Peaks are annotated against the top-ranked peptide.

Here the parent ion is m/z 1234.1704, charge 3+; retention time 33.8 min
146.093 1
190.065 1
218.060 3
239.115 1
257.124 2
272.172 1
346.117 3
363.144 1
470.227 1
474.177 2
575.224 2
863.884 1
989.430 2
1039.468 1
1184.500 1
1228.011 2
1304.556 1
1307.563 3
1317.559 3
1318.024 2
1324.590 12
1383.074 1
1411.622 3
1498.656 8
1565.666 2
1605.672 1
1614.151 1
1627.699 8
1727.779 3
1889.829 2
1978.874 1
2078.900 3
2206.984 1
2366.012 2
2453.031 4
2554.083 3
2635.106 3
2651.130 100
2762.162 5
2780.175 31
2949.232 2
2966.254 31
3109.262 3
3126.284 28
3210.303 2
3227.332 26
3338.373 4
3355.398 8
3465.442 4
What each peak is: 272.172 -> y2 | 470.227 -> y7^2 | 1324.590 -> y10 | 1411.622 -> y11 | 1498.656 -> y12 | 1627.699 -> y13 | 863.884 -> y14^2 | 1889.829 -> y15 | 2366.012 -> y19 | 2453.031 -> y20 | 2554.083 -> y21 | 2651.130 -> y22 | 2780.175 -> y23 | 2966.254 -> y24 | 3126.284 -> y25 | 3227.332 -> y26 | 3355.398 -> y27 | 218.060 -> b2 | 346.117 -> b3 | 474.177 -> b4 | 575.224 -> b5 | 1307.563 -> y10-NH3 | 1317.559 -> y22-NH3^2 | 2762.162 -> y23-H2O | 2949.232 -> y24-NH3 | 3109.262 -> y25-NH3 | 3210.303 -> y26-NH3 | 3338.373 -> y27-NH3 | 3465.442 -> y28-H2O | 190.065 -> a2 | 257.124 -> int. QQ
Putative IDs: {"GC(cam)QQTC(cam)WEPTSC(cam)QTSYVESSPC(cam)QTSC(cam)YRPR": "secure, 99%"}
PTMs: carbamidomethylation on C2, carbamidomethylation on C6, carbamidomethylation on C12, carbamidomethylation on C22 and carbamidomethylation on C26
Elemental formula: C149H226N46O55S5
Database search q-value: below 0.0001
Source protein: Keratin-associated protein 13-1 (KRTAP13-1, Q8IUC0)
Location: 55-84
Protein's organism: Homo sapiens
Precursor neutral mass: 3699.489 Da
Residues whose order the peaks leave open: G1-C2, C12-S15, P21-Q23, T24-R28, P29-R30

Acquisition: Organism(s): Homo sapiens. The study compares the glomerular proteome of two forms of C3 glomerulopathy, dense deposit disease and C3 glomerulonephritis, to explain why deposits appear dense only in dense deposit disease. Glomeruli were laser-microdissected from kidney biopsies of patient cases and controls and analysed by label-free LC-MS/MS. Sample details: material: laser-microdissected glomeruli (FFPE kidney biopsy). Proteolysis was carried out with trypsin.